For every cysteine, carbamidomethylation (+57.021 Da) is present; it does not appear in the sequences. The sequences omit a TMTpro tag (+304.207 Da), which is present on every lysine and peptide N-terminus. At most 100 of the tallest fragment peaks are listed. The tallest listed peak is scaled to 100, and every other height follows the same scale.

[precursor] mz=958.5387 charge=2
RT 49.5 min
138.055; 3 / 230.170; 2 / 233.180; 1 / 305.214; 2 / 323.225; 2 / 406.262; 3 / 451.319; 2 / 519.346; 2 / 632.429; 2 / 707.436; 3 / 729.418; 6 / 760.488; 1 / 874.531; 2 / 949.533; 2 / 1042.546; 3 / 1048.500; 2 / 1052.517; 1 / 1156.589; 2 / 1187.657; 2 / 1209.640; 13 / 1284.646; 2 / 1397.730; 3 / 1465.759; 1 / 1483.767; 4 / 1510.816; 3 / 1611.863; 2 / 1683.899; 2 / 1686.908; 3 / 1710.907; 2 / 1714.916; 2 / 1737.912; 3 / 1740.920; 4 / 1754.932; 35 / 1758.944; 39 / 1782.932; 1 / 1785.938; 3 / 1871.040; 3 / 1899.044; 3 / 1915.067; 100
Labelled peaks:
ion	m/z
b8	1209.640
y6	1042.546
y9	1397.730
y10	1510.816
b1	406.262
y3	707.436
prec-H2O^2+	949.533
y7	1156.589
y8	1284.646
b2	519.346
b3	632.429
intact tag	305.214
b5	874.531
y1	451.319
b10	1465.759
b4	760.488
Match: TIIQNPTDQQK, carrying a sodium ion in place of a proton (+21.982 Da) at an undetermined site [90%]
Source protein: Proliferation-associated protein 2G4 (Pa2g4, Q6AYD3); Species: Rattus norvegicus

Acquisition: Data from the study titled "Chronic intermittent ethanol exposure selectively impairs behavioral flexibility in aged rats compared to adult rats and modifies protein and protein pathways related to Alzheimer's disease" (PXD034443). Organism(s): Rattus norvegicus. Sample details: material: hippocampus; time: aged (70 weeks old at start); tmt mix: ethanol gavage and water gavage rats; fraction: 17. Enzyme: trypsin. Recorded on Q Exactive HF.